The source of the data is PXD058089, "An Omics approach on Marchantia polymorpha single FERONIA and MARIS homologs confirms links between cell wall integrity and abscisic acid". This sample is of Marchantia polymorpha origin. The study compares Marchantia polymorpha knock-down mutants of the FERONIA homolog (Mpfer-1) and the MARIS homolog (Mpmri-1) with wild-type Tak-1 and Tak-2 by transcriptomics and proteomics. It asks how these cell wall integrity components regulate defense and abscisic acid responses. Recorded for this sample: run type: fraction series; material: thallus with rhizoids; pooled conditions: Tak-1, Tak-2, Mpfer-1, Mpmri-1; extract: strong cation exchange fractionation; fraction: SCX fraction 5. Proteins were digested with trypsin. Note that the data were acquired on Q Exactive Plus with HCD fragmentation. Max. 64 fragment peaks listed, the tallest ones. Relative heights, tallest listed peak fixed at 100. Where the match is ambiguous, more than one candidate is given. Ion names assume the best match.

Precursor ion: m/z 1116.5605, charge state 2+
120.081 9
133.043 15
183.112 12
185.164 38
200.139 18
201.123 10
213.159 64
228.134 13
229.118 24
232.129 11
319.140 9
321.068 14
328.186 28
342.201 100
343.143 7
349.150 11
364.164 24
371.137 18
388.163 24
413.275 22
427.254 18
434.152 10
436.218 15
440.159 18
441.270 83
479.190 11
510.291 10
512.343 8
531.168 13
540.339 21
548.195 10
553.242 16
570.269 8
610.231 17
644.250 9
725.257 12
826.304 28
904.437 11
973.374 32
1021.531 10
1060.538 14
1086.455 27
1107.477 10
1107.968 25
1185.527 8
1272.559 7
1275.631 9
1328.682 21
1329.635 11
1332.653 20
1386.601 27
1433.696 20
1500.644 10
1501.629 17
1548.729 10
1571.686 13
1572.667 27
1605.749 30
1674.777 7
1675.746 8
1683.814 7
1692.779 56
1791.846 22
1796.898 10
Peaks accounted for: 342.201 b3, 441.270 b4, 213.159 b2, 1692.779 y16, 185.164 a2, 1605.749 y15, 328.186 int. VEV, 229.118 int. VE, 413.275 a4, 1791.846 y17, 1328.682 b13, 540.339 b5, 1332.653 y12, 1433.696 y13, 427.254 int. VEVV, 436.218 y4, 1060.538 y9, 232.129 y2, 904.437 y8, 1796.898 b17, 201.123 int. VE-28, 1548.729 y14, 319.140 int. FGN, 1275.631 y11, 120.081 F immonium, 512.343 a5, 1675.746 y16-17, 1674.777 y16-18, 1683.814 b16
Best match: IVEVVSGDTGSQRPEELFGNV [firm]
Mods: none
Mass error: -0.2 ppm
Backbone bonds with an ion: 14 of 20
Protein match: NAD(P)-binding domain-containing protein (AXG93_685s1050, A0A176WFE3)
Organism: Marchantia polymorpha